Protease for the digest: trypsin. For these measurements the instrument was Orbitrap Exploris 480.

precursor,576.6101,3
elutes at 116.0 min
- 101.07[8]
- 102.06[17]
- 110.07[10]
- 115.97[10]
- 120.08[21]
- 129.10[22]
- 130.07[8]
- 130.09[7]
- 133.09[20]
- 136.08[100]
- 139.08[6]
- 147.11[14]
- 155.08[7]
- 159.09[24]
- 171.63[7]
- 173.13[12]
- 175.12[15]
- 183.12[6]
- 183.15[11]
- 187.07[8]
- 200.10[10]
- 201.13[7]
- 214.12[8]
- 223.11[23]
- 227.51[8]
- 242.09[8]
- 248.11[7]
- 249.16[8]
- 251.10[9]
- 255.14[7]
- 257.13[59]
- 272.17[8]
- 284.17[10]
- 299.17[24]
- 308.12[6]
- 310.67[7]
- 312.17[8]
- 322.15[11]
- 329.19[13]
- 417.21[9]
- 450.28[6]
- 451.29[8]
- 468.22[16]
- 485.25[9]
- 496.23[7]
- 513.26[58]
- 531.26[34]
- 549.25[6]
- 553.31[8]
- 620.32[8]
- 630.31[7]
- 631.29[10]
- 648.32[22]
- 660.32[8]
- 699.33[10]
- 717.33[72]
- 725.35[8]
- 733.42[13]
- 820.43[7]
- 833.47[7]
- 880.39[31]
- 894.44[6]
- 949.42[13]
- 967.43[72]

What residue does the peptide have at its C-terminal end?
R (arginine).

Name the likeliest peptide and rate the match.
QAVWYISYGEW(ox)GPR (90%)

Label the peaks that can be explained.
  101.07 a1
  102.06 imm. E
  136.08 imm. Y
  155.08 int(GP)
  159.09 imm. W
  173.13 int(IS-CO)
  175.12 y1
  187.07 int(GE)
  200.10 b2
  201.13 int(IS)
  223.11 int(SY-CO)
  251.10 int(SY)
  255.14 y2-NH3
  272.17 y2
  299.17 b3
  308.12 int(SYG)
  329.19 y3
  468.22 b4-NH3
  485.25 b4
  513.26 y4-H2O
  531.26 y4
  620.32 a5
  630.31 b5-H2O
  631.29 b5-NH3
  648.32 b5
  660.32 y5
  699.33 y6-H2O
  717.33 y6
  880.39 y7
  949.42 y8-H2O
  967.43 y8